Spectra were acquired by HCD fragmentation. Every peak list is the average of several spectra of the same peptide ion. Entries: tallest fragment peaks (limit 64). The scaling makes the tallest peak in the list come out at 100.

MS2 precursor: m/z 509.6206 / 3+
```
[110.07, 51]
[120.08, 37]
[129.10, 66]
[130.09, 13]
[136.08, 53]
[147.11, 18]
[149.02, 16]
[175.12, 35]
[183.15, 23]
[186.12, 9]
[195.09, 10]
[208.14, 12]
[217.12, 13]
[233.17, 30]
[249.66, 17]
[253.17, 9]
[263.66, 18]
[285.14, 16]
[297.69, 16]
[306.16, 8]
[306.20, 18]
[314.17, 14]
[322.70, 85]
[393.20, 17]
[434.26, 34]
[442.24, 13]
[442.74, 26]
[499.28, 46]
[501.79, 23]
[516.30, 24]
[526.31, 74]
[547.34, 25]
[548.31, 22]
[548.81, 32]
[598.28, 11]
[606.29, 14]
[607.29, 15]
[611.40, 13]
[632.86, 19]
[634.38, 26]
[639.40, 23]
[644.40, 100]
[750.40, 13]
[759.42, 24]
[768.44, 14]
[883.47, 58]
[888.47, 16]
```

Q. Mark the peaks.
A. 644.40 (y5), 322.70 (y5++), 526.31 (b4), 129.10 (y1-H2O), 883.47 (b7), 434.26 (y3), 547.34 (y4), 759.42 (y6), 639.40 (b5), 147.11 (y1), 263.66 (b4++), 888.47 (y7), 768.44 (b6), 611.40 (a5), 442.24 (b7++), 130.09 (y1-NH3), 253.17 (b2-NH3)

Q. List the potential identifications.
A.
* IRQQIEDPIMRK	99%

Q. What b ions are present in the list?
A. b4, b5, b6 and b7.